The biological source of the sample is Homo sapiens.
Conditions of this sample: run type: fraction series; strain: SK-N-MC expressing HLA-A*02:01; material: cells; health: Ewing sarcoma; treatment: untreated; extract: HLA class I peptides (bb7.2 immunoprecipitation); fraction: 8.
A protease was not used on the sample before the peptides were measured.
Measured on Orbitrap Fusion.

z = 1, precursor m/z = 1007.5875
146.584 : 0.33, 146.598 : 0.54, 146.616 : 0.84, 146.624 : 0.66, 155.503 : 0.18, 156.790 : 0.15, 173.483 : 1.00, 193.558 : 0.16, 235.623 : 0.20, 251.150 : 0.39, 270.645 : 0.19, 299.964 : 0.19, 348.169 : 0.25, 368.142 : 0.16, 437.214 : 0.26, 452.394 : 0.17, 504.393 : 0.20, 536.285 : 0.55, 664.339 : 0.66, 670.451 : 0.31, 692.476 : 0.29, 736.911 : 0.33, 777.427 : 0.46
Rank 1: HLDAVQLLV (95%)
Calculated mass: 1006.5811 Da | Explained intensity: 27% | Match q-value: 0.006 | Protein match: Ankyrin repeat domain-containing protein 63 (ANKRD63, C9JTQ0) | Protein positions: 96-104 | Organism: Homo sapiens | Neutral mass: 1006.580 Da | Residues the ladder does not order: H1-L2, D3-A4, L8-V9
Peak identities:
251.15,b2
437.21,b4
536.29,b5
664.34,b6
777.43,b7